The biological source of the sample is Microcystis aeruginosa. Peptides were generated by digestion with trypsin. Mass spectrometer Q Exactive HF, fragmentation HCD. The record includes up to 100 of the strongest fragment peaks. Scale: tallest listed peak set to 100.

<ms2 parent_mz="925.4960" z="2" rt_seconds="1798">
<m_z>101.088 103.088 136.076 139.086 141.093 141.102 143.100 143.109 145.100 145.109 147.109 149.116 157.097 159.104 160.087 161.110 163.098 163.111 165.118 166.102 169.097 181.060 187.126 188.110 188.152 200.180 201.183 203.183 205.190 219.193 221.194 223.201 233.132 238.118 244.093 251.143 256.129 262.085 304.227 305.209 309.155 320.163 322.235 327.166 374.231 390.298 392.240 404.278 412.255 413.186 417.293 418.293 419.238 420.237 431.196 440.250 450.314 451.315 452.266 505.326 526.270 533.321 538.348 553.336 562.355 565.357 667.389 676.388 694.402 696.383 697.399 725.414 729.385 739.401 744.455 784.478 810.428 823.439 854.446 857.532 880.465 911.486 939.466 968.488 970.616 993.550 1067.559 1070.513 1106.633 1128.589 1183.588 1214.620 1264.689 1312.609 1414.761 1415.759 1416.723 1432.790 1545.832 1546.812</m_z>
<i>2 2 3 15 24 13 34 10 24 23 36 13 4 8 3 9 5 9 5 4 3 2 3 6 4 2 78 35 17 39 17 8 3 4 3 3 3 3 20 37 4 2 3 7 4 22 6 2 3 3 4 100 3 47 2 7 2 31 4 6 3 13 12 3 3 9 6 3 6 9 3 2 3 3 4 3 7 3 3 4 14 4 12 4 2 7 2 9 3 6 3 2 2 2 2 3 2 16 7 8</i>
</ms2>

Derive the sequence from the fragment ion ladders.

The neutral mass of the precursor (m/z 925.4960, 2+) is 1848.977 Da.

The y ladder begins at 19.018 (water plus a proton) and is read from the C-terminus:
y1 451.315: +432.297 = K(+304.21)
y2 538.348: +87.033 = S
y3 667.389: +129.041 = E
Interval from the last y ion to the full peptide (MH+): 1182.60 = a gap, left open

b-ion ladder, read starting at the N-terminus, from a single proton (1.007):
b1 420.237: +419.230 = D with the terminal +304.21
b2 533.321: +113.084 = L/I
b3 696.383: +163.062 = Y
b4 810.428: +114.045 = N
b5 939.466: +129.038 = E
b6 1070.513: +131.047 = M
b7 1183.588: +113.075 = L/I
Difference between MH+ less water and the last b ion: 648.39 = a gap, left open

For the matched peptide, [+304.2054]-DLYNEMIESK[+304.2054], the calculated mass is 1848.975 Da. Telling L from I takes more than these masses.

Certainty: secure, 99%
Peak labels:
  136.076 immonium Y
  305.209 tag ion
  392.240 a1
  420.237 b1
  451.315 y1
  505.326 a2
  533.321 b2
  538.348 y2
  667.389 y3
  696.383 b3
  810.428 b4
  939.466 b5
  1070.513 b6
  1183.588 b7